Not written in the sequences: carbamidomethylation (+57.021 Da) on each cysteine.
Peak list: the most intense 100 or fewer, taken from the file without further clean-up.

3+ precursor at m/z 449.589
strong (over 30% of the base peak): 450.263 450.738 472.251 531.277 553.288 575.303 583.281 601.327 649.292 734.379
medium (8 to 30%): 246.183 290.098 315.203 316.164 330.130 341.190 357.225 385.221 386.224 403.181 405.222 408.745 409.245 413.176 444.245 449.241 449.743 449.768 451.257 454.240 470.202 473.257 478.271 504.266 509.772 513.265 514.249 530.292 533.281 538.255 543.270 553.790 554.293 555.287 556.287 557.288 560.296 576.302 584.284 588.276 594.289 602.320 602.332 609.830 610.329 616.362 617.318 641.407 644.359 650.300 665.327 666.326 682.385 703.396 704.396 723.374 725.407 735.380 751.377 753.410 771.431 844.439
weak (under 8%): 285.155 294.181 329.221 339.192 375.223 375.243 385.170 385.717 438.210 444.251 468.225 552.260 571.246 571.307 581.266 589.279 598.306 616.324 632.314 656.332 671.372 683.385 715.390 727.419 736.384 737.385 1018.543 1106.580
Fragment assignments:
575.303 → y5
553.288 → y10(2+)
601.327 → y11-NH3(2+)
531.277 → b5
703.396 → y6
553.790 → y10(2+) isotope
330.130 → int. AEE
644.359 → b6
609.830 → y11(2+)
576.302 → y5 isotope
290.098 → int. SSD
504.266 → y4
403.181 → int. LSSD
514.249 → b5-NH3
610.329 → y11(2+) isotope
616.362 → a6
704.396 → y6 isotope
246.183 → y2
509.772 → y9(2+)
513.265 → b5-H2O
444.245 → int. SDLK
409.245 → y7(2+) isotope
554.293 → y10(2+) 2nd isotope
408.745 → y7(2+)
329.221 → b3
1018.543 → y9
375.223 → y3
Peptide call: KLSSDLKAEEVK (99%)
Elemental formula: C58H103N15O21
Theoretical neutral mass: 1345.7453 Da
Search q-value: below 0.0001
Neutral mass: 1345.745 Da
Residues whose order the peaks leave open: S4-D5, V11-K12

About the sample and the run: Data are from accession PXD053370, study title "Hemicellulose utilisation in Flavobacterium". The specimen is from Flavobacterium sp. F52. Conditions of this sample: strain: DSM2064 (UW101); material: whole cells; medium: minimal A medium with xyloglucan. Digest: trypsin. Spectrometer: Orbitrap Fusion.